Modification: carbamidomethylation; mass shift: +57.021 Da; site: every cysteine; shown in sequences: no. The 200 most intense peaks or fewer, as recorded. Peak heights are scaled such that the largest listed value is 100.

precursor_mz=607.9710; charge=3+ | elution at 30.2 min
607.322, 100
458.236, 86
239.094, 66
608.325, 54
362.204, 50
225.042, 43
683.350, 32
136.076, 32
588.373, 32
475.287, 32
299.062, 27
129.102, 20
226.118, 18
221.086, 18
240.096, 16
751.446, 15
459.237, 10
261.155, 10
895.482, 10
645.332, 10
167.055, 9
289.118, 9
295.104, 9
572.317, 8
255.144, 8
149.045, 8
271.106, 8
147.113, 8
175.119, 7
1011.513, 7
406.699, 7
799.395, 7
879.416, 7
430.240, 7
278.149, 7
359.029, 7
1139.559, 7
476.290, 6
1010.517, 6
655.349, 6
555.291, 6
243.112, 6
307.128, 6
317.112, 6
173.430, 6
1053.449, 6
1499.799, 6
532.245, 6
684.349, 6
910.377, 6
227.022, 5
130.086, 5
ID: TRAEPQEDGSYLLTGGK
Reliability: 0.99
Molecular formula: C77H124N22O29 | Error: +0.4 ppm | Intensity explained: 48% | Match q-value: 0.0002 | Precursor neutral mass: 1820.891 Da
Marked peaks:
y_1 147.113
y_3 261.155
y_4 362.204
y_5 475.287
y_6 588.373
y_7 751.446
y_9 895.482
y_10 1010.517
y_11 1139.559
b_4 458.236
b_5 555.291
b_5^2 278.149
b_6 683.350
b_7^2 406.699
y_1-18 129.102
y_1-17 130.086
b_10-18 1053.449
a_4 430.240
a_6 655.349
int(PQ) 226.118
Y immonium 136.076
b_4 iso1 459.237
y_5 iso1 476.290
b_6 iso1 684.349
y_10 iso1 1011.513

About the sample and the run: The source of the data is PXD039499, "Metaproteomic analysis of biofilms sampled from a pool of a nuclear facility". Biofilms were scraped from the walls of a nuclear facility storage pool at four locations. Each sample was analysed once by metaproteomics to identify taxa and compare the functions of the two main genera. Enzymatic digestion was performed using trypsin. Mass spectrometer: Q Exactive HF.